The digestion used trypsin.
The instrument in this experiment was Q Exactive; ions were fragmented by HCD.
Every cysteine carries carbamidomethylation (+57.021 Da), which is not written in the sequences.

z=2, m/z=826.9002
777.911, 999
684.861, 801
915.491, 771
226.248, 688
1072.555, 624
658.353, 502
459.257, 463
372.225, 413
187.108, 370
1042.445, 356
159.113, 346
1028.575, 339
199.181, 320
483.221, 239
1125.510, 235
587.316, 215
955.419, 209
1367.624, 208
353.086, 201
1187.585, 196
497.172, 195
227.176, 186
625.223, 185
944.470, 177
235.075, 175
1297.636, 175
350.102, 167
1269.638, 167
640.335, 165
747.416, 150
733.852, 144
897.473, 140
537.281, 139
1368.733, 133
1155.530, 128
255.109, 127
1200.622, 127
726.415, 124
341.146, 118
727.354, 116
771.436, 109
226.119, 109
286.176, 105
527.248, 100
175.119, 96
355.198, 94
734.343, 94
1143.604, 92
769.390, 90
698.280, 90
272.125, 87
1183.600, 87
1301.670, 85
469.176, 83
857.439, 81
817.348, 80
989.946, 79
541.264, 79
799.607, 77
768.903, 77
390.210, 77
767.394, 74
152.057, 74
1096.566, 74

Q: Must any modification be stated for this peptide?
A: Yes, the peptide carries phosphorylation on S4.

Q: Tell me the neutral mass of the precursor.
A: 1651.786 Da. Working: subtract the proton mass 1.00728 from the m/z, then multiply by 2.

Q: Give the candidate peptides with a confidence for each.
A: SVVS[+79.9663]GDLSGLAQSPQK - firm, 99%

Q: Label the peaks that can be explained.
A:
* 372.225 = y3
* 459.257 = y4
* 587.316 = y5
* 658.353 = y6
* 771.436 = y7
* 915.491 = y9
* 1028.575 = y10
* 1143.604 = y11
* 1200.622 = y12
* 1367.624 = y13
* 733.852 = y14++
* 187.108 = b2
* 286.176 = b3
* 625.223 = b6
* 1269.638 = y13-H3PO4
* 684.861 = y14-H3PO4++
* 355.198 = b4-H3PO4
* 527.248 = b6-H3PO4
* 640.335 = b7-H3PO4
* 897.473 = b10-H3PO4
* 1096.566 = b12-H3PO4
* 1183.600 = b13-H3PO4
* 159.113 = a2
* 777.911 = precursor-H3PO4++
* 226.119 = internal-PQ

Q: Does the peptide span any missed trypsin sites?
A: No, none.